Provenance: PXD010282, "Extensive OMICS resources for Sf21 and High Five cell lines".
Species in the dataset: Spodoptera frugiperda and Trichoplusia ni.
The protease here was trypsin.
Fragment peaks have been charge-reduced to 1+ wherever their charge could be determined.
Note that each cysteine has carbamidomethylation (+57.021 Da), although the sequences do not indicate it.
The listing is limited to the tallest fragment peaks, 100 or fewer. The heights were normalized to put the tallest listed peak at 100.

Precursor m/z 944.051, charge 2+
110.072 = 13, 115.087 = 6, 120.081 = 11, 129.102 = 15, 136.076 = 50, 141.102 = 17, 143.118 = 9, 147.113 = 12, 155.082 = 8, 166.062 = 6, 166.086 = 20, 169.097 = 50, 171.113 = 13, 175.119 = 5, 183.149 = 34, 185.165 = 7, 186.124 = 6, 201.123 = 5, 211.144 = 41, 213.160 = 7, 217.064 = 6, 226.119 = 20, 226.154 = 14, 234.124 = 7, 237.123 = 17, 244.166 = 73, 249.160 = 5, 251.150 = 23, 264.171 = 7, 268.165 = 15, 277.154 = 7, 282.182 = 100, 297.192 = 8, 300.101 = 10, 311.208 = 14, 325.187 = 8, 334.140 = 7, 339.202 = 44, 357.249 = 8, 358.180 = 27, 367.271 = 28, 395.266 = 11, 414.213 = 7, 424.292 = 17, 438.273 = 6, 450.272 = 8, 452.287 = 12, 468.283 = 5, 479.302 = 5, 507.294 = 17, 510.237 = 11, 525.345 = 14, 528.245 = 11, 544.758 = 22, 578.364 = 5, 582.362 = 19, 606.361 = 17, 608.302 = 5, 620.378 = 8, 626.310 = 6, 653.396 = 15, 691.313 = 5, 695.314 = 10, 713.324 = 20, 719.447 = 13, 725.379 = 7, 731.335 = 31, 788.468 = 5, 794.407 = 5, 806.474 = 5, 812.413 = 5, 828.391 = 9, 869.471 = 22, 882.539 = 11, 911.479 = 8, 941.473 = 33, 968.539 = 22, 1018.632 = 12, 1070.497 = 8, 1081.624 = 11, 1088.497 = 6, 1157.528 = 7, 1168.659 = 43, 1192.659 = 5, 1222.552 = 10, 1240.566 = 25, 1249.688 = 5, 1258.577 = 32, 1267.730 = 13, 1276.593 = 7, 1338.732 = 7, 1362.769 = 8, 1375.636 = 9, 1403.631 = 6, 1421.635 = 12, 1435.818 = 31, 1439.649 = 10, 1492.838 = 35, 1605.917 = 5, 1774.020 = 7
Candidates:
1. LPALGPAVSIVSEAGPALPK (almost certain)
Modifications: none; Formula: C87H147N21O25; Share of listed intensity explained: 50%; Cleavages seen: 16 of 19; Residues whose order the peaks leave open: P6-A7, S12-E13, P16-A17
Identified fragments: 129.102 y1-H2O, 147.113 y1, 183.149 a2, 211.144 b2, 226.119 int. GPA, 226.154 y2-H2O, 244.166 y2, 264.171 b3-H2O, 268.165 int. LGP, 282.182 b3, 325.187 int. GPAV, 339.202 int. PALG, 357.249 y3, 367.271 a4, 395.266 b4, 424.292 a5, 452.287 b5, 468.283 int. PAVSI, 507.294 int. PALGPA, 525.345 y5, 582.362 y6, 620.378 b7, 653.396 y7, 719.447 b8, 788.468 b9-H2O, 806.474 b9, 869.471 y9, 968.539 y10, 1018.632 b11, 1081.624 y11, 1168.659 y12, 1267.730 y13, 1362.769 b15, 1435.818 y15, 1492.838 y16, 1605.917 y17, 1774.020 y19